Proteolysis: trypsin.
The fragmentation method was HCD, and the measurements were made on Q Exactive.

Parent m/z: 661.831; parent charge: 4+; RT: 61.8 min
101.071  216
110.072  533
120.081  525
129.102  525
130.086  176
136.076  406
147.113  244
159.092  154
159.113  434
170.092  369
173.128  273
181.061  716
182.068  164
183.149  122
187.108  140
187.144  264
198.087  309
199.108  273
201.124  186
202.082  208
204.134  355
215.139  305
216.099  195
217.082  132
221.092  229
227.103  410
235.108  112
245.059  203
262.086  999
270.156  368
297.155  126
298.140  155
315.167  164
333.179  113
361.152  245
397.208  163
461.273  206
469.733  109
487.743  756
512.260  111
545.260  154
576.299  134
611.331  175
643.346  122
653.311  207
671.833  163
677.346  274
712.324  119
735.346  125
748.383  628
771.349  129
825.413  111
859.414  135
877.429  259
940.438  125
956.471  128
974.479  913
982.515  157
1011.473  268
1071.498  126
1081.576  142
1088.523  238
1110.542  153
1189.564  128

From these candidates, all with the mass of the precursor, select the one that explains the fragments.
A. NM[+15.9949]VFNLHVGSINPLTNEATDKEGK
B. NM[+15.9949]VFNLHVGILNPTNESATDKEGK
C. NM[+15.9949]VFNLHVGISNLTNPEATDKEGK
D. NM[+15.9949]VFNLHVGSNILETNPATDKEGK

C. b and y ions matched: 12 for A, 10 for B, 16 for C and 12 for D.

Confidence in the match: 99%
Peak annotations:
147.113: y1
204.134: y2
333.179: y3
461.273: y4
576.299: y5
677.346: y6
748.383: y7
877.429: y8
974.479: y9
487.743: y9 2+
1088.523: y10
1189.564: y11
262.086: b2
361.152: b3
735.346: b6
671.833: b12 2+
129.102: y1-H2O
130.086: y1-NH3
187.108: y2-NH3
315.167: y3-H2O
859.414: y8-H2O
956.471: y9-H2O
1071.498: y10-NH3
198.087: b2-CH4SO
245.059: b2-NH3
297.155: b3-CH4SO
1011.473: b9-NH3
173.128: int. IS-CO
187.144: int. LT-CO
199.108: int. PE-CO
201.124: int. IS
202.082: int. SN
215.139: int. LT
216.099: int. TN
217.082: int. TD
227.103: int. PE
298.140: int. PEA
512.260: int. FNLH
110.072: immonium H
120.081: immonium F